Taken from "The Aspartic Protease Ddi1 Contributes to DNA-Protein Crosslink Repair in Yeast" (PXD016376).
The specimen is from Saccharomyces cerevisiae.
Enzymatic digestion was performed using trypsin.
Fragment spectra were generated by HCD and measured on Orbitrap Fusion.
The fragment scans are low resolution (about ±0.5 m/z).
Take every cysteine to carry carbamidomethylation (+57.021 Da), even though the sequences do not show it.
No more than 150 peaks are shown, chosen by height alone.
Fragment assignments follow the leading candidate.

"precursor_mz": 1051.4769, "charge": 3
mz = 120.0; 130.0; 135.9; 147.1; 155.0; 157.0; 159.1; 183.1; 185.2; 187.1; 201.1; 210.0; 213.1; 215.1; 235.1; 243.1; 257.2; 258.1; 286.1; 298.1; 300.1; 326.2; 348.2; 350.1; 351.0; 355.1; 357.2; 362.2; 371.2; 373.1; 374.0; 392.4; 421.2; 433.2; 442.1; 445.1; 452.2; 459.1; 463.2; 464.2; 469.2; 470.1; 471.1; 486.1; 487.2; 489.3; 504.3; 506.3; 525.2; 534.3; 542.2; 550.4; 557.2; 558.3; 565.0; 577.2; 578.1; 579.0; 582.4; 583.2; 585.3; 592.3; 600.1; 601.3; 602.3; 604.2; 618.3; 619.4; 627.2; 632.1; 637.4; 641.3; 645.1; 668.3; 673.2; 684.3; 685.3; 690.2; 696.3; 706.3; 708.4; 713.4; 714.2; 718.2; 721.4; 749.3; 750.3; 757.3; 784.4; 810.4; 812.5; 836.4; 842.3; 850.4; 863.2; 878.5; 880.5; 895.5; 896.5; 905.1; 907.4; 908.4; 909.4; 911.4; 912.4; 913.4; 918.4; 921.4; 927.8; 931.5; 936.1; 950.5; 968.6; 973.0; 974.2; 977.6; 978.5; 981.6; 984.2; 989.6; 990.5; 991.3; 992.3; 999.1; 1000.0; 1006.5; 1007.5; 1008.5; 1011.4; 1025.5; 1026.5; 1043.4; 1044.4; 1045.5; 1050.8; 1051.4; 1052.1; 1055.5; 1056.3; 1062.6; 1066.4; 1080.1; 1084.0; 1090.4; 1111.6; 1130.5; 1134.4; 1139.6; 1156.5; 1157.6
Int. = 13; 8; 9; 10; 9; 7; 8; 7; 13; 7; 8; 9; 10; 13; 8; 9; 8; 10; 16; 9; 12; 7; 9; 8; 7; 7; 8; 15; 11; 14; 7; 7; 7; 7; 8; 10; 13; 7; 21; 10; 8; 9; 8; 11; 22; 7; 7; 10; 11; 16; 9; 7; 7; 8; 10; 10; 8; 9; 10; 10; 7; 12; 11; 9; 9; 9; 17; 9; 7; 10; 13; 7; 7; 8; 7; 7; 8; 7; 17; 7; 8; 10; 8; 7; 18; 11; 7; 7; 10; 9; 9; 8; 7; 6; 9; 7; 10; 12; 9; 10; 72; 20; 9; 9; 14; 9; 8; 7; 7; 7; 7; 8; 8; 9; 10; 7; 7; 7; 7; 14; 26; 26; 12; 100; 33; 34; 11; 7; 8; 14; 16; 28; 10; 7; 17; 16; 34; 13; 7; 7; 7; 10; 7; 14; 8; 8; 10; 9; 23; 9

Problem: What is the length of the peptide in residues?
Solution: 29 residues in total.

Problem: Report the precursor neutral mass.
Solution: Neutral mass: 3151.409 Da; formula: (m/z − 1.00728) × 3.

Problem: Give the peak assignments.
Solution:
y_18++	999.1
y_8	907.4
y_9	1006.5
b_11	1156.5
y_4	463.2
y_8 isotope	908.4
y_6	721.4
b_10-NH3	1026.5
b_3	286.1
y_3	362.2
b_10-H2O	1025.5
b_9	912.4
y_19++	1055.5
b_9-NH3	895.5
y_5	592.3
y_9 isotope	1007.5
b_6-NH3	583.2
b_7	713.4
y_1	147.1
b_8	784.4
b_11-NH3	1139.6
b_9 isotope	913.4
b_11 isotope	1157.6
y_17++	950.5
y_2-H2O	257.2
y_7	850.4

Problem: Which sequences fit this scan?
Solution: MGPLSNIAQMIPGMSNMMNQVGEEETSQK
Match confidence: confident

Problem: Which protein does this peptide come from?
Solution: Signal recognition particle subunit SRP54 (SRP54, P20424), residues 351 to 379.

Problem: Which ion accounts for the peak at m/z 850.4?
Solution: m/z 850.4 = y_7; the last 7 residues (EEETSQK), charge 1+.

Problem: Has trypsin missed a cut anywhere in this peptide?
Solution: None.